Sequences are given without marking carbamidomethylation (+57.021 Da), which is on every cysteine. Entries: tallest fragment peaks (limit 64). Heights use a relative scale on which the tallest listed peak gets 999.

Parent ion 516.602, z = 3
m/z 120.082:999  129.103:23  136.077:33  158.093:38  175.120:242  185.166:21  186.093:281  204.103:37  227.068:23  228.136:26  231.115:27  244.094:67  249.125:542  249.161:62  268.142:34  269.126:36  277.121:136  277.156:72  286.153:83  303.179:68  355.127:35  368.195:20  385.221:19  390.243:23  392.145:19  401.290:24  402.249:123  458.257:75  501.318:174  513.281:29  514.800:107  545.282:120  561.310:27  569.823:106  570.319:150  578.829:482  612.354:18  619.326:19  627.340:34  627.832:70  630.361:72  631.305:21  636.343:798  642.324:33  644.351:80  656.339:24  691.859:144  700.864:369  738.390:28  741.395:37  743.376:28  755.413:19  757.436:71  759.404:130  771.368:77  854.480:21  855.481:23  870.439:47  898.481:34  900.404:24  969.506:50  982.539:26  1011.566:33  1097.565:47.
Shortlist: {"FEDQLREEVVQR": "secure, 99%"}
Calculated monoisotopic mass: 1546.7740 Da
Share of listed intensity explained: 77%
Source protein: Zinc transporter ZIP12 (SLC39A12, Q504Y0)
Position in protein: 102-113
Species: Homo sapiens
Order not fixed by the main ion series: none
Fragment assignments: 120.082 = F immonium | 158.093 = y1-NH3+ | 175.120 = y1+ | 228.136 = int VQ | 244.094 = int DQ | 249.125 = a2+ | 277.121 = b2+ | 286.153 = y2-NH3+ | 303.179 = y2+ | 385.221 = y3-NH3+ | 392.145 = b3+ | 402.249 = y3+ | 458.257 = y7++ | 501.318 = y4+ | 513.281 = int DQLR | 514.800 = y8++ | 569.823 = y9-H2O++ | 570.319 = y9-NH3++ | 578.829 = y9++ | 612.354 = y5-H2O+ | 627.340 = y10-H2O++ | 627.832 = y10-NH3++ | 630.361 = y5+ | 636.343 = y10++ | 691.859 = y11-H2O++ | 700.864 = y11++ | 741.395 = y6-H2O+ | 759.404 = y6+ | 898.481 = y7-NH3+ | 1011.566 = y8-NH3+

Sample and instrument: The sample material stems from Homo sapiens. Frag. method: HCD.